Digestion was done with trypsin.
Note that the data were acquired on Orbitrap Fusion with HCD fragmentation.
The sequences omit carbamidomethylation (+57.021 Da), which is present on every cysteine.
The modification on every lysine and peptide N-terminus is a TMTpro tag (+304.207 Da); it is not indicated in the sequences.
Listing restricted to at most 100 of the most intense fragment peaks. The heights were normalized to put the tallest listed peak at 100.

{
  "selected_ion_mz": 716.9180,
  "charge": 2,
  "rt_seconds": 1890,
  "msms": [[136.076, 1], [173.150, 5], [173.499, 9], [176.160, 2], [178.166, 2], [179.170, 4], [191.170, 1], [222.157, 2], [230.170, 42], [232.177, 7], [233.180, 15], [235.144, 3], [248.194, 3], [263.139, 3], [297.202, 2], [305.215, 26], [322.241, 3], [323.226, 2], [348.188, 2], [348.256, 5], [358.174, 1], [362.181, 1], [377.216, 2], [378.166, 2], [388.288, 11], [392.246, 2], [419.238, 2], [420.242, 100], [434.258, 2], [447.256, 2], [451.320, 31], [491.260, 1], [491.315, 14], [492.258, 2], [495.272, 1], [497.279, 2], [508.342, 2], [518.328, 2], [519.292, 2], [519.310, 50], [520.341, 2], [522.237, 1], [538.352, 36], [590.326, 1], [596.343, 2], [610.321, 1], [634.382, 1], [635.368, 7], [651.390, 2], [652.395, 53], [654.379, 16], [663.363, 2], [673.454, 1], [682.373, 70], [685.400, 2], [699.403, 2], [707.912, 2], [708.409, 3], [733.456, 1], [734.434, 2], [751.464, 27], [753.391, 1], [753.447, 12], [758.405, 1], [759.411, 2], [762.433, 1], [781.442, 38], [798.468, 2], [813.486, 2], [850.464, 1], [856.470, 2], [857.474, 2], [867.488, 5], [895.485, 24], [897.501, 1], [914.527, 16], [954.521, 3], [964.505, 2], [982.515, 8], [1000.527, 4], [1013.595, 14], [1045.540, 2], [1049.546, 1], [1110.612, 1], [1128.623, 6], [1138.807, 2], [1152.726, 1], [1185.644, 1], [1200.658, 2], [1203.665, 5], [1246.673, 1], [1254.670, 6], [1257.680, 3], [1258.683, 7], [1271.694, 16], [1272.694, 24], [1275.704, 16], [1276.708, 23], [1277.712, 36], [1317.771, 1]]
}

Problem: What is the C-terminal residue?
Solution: It is lysine (K).

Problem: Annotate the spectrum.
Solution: 451.32 (y(1) +K), 538.35 (y(2) +S), 652.40 (y(3) +N), 751.46 (y(4) +V), 914.53 (y(5) +Y), 1013.60 (y(6) +V), 420.24 (b(1) +D), 519.31 (b(2) +V), 682.37 (b(3) +Y), 781.44 (b(4) +V), 895.49 (b(5) +N), 982.52 (b(6) +S), 520.34 (y(2)-H2O), 634.38 (y(3)-H2O), 635.37 (y(3)-NH3), 733.46 (y(4)-H2O), 734.43 (y(4)-NH3), 897.50 (y(5)-NH3), 964.51 (b(6)-H2O), 392.25 (a(1)), 491.32 (a(2)), 654.38 (a(3)), 753.45 (a(4)), 867.49 (a(5)), 954.52 (a(6)), 707.91 (precursor-H2O++), 708.41 (precursor-NH3++), 235.14 (internal-VY-CO), 263.14 (internal-VY), 136.08 (imm Y), 305.22 (whole tag)

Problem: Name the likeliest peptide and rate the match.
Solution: DVYVNSK
Est. probability: 99%

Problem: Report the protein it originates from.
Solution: NADH dehydrogenase [ubiquinone] 1 alpha subcomplex assembly factor 4 (Ndufaf4, Q9NQR8), residues 67 to 73 (not unique: other genes encoding it, 1).

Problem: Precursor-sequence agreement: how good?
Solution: We calculate m/z 716.9182, so the error is -0.3 ppm.

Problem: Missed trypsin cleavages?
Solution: Missed sites: 0.